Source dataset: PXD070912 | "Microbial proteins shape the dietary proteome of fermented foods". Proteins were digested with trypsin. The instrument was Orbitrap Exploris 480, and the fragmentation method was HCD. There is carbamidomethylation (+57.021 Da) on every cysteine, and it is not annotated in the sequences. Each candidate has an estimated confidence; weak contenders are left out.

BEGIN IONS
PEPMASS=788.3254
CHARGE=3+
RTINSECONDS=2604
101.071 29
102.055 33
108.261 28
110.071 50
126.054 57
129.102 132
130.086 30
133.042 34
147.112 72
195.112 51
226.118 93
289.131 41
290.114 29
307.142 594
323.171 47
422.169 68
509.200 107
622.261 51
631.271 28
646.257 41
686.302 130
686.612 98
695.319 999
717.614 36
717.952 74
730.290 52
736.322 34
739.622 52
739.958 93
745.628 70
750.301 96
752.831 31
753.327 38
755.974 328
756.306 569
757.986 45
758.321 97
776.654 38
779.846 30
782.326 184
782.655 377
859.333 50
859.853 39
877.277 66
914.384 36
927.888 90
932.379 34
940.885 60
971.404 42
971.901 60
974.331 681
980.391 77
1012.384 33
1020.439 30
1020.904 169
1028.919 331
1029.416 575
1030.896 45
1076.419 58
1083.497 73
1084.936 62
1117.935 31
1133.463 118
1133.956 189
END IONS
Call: PPQCSCEDIRLNSCHSDCK
ID confidence: secure
Runners-up: none
Mods: only the fixed ones
Molecular formula: C91H147N31O35S4
Calculated monoisotopic mass: 2361.9559 Da
Precursor mass error: -0.6 ppm
Backbone bonds with an ion: 12 of 18
Peak assignments: 101.071 -> Imm-Q | 102.055 -> Imm-E | 110.071 -> Imm-H | 129.102 -> y1-H2O+ | 130.086 -> y1-NH3+ | 133.042 -> Imm-C(cam) | 147.112 -> y1+ | 195.112 -> b2+ | 226.118 -> int PQ | 289.131 -> y2-H2O+ | 290.114 -> y2-NH3+ | 307.142 -> y2+ | 323.171 -> b3+ | 422.169 -> y3+ | 509.200 -> y4+ | 622.261 -> b10++ | 646.257 -> y5+ | 695.319 -> y11++ | 752.831 -> y12++ | 753.327 -> y12++ iso1 | 755.974 -> y18+++ | 756.306 -> y18+++ iso1 | 782.326 -> parent-H2O+++ | 782.655 -> parent-NH3+++ | 927.888 -> b15++ | 932.379 -> y15-NH3++ | 940.885 -> y15++ | 971.404 -> b16++ | 971.901 -> b16++ iso1 | 974.331 -> b8+ | 1012.384 -> y16-NH3++ | 1020.904 -> y16++ | 1028.919 -> b17++ | 1029.416 -> b17++ iso1 | 1076.419 -> y17-NH3++ | 1084.936 -> y17++ | 1133.463 -> y18++ | 1133.956 -> y18++ iso1